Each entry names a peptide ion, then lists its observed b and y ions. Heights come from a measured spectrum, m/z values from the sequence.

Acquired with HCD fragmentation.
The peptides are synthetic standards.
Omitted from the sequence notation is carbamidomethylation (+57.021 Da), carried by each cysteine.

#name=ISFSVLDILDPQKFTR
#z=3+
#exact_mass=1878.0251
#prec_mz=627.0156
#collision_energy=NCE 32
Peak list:
1345.747 : 13 [y11], 1232.663 : 30 [y10], 1117.636 : 9 [y9], 1004.552 : 40 [y8], 891.468 : 33 [y7], 883.478 : 66 [y15++], 839.962 : 52 [y14++], 776.441 : 100 [y6], 766.428 : 46 [y13++], 722.912 : 29 [y12++],
673.377 : 60 [y11++], 616.835 : 31 [y10++], 559.322 : 14 [y9++], 534.292 : 6 [b5], 502.780 : 6 [y8++], 446.238 : 12 [y7++], 423.235 : 9 [y3], 388.724 : 31 [y6++], 348.192 : 6 [b3], 201.123 : 46 [b2],
175.119 : 18 [y1]
$$$$

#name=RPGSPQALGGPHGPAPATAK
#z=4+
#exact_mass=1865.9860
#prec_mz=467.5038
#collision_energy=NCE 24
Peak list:
849.458 : 1 [y9], 712.399 : 5 [y8], 694.363 : 23 [b7], 686.870 : 4 [y15++], 655.377 : 4 [y7], 623.326 : 62 [b6], 622.841 : 78 [y14++], 587.322 : 47 [y13++], 578.305 : 1 [b12++], 530.780 : 100 [y12++],
502.270 : 8 [y11++], 495.267 : 1 [b5], 490.600 : 13 [y16+++], 487.287 : 4 [y5], 473.759 : 3 [y10++], 461.249 : 2 [b10++], 432.738 : 1 [b9++], 425.233 : 2 [y9++], 404.227 : 10 [b8++], 398.215 : 42 [b4],
391.884 : 8 [y13+++], 390.235 : 1 [y4], 347.685 : 24 [b7++], 319.198 : 2 [y3], 312.167 : 16 [b6++], 311.183 : 2 [b3], 254.161 : 6 [b2], 248.137 : 6 [b5++], 244.147 : 1 [y5++], 218.150 : 3 [y2],
147.113 : 3 [y1]
$$$$

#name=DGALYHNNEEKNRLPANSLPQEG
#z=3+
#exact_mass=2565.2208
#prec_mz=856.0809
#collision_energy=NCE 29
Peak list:
1181.580 : 10 [b21++], 1117.551 : 5 [b20++], 1069.025 : 87 [b19++], 1012.483 : 36 [b18++], 968.967 : 11 [b17++], 955.472 : 4 [y17++], 912.442 : 7 [y9], 911.945 : 8 [b16++], 876.427 : 3 [b15++], 827.900 : 14 [b14++],
771.358 : 10 [b13++], 771.342 : 10 [b7], 657.299 : 9 [b6], 520.240 : 4 [b5], 430.193 : 100 [y4], 357.177 : 9 [b4], 333.140 : 8 [y3], 244.093 : 23 [b3], 205.082 : 3 [y2], 173.056 : 5 [b2]
$$$$

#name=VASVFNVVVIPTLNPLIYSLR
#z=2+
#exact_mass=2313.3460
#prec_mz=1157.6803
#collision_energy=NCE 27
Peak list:
1811.079 : 5 [y16], 1697.036 : 7 [y15], 1597.968 : 32 [y14], 1498.899 : 35 [y13], 1399.831 : 37 [y12], 1286.747 : 100 [y11], 1028.614 : 6 [b10], 915.530 : 6 [b9], 861.519 : 3 [y7], 816.461 : 10 [b8],
717.393 : 15 [b7], 618.325 : 8 [b6]
$$$$

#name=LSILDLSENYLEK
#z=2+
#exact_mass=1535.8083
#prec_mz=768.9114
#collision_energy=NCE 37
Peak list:
1423.731 : 3 [y12], 1336.699 : 3 [y11], 1223.615 : 27 [y10], 1148.583 : 1 [b10], 1110.531 : 47 [y9], 995.504 : 31 [y8], 882.420 : 50 [y7], 795.388 : 19 [y6], 666.346 : 32 [y5], 552.303 : 35 [y4],
542.318 : 8 [b5], 498.256 : 1 [y8++], 427.292 : 5 [b4], 389.239 : 40 [y3], 314.207 : 30 [b3], 276.155 : 26 [y2], 201.123 : 100 [b2], 147.113 : 18 [y1]
$$$$

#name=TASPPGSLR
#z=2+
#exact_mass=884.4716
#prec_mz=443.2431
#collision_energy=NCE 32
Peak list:
784.431 : 3 [y8], 713.394 : 39 [y7], 626.362 : 46 [y6], 529.309 : 100 [y5], 432.257 : 12 [y4], 375.235 : 2 [y3], 357.201 : 1 [y7++], 313.685 : 45 [y6++], 288.203 : 2 [y2], 265.158 : 18 [y5++],
260.124 : 6 [b3], 175.119 : 13 [y1], 173.092 : 32 [b2]
$$$$

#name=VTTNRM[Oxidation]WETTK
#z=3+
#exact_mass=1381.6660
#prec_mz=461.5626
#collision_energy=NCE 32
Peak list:
1081.510 : 1 [y8], 905.430 : 1 [b7], 811.365 : 2 [y6], 664.330 : 7 [y5], 642.306 : 100 [y10++], 591.782 : 80 [y9++], 541.258 : 12 [y8++], 484.237 : 3 [y7++], 478.251 : 8 [y4], 349.208 : 33 [y3],
248.160 : 36 [y2], 201.123 : 25 [b2], 175.108 : 6 [y3++], 147.113 : 44 [y1]
$$$$

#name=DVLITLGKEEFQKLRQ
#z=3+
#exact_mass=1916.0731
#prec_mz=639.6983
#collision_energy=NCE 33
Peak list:
1375.769 : 1 [y11], 1262.685 : 4 [y10], 1245.672 : 1 [b11], 1205.664 : 1 [y9], 1098.604 : 1 [b10], 1077.569 : 8 [y8], 948.526 : 6 [y7], 886.009 : 1 [b15++], 851.996 : 32 [y14++], 819.484 : 6 [y6],
795.454 : 48 [y13++], 738.912 : 100 [y12++], 688.388 : 30 [y11++], 687.369 : 1 [b12++], 672.415 : 8 [y5], 631.846 : 44 [y10++], 623.340 : 4 [b11++], 603.336 : 8 [y9++], 544.357 : 8 [y4], 542.318 : 3 [b5],
539.288 : 2 [y8++], 474.767 : 2 [y7++], 441.271 : 4 [b4], 416.262 : 7 [y3], 410.245 : 3 [y6++], 328.187 : 39 [b3], 303.178 : 5 [y2], 272.682 : 1 [y4++], 215.103 : 54 [b2], 147.076 : 13 [y1]
$$$$